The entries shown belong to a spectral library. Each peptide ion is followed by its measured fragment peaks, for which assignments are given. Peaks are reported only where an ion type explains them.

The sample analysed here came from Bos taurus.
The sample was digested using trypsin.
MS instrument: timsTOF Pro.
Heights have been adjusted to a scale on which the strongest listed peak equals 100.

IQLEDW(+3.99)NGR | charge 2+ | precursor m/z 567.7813
242.151	13	b2
346.182	3	y3
355.237	2	b3
447.211	3	y7²⁺
484.274	2	b4
502.232	11	y8-H2O²⁺
502.733	17	y8-NH3²⁺
511.247	4	y8²⁺
536.260	9	y4
559.277	7	p-NH3²⁺
651.284	19	y5
780.327	44	y6
893.411	100	y7
1004.451	9	y8-NH3
1021.467	6	y8
ID confidence: 90%